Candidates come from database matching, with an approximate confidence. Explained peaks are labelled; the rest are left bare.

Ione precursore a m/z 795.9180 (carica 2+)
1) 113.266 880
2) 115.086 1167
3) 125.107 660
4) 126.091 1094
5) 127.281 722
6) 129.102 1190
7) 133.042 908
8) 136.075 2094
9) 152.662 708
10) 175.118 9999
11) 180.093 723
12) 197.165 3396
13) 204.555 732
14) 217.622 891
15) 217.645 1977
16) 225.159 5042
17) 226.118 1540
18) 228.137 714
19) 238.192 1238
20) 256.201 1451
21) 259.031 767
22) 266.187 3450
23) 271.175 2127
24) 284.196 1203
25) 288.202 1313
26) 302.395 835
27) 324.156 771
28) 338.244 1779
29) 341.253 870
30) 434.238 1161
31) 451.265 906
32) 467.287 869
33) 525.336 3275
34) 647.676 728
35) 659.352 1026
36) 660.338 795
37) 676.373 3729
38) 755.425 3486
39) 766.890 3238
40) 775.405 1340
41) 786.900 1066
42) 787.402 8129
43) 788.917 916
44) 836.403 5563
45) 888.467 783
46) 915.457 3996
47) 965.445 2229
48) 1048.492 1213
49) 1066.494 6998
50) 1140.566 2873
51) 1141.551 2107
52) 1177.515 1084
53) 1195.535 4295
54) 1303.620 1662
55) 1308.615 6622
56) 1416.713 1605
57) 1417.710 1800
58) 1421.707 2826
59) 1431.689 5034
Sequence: no peptide assigned

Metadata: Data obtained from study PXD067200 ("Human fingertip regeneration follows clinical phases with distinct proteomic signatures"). Species sampled: Homo sapiens. Sample conditions: material: wound fluid; clinical group: fingertip amputation wound; treatment: silicone finger cap. The proteins were cleaved with trypsin. Mass spectrometer: Q Exactive HF.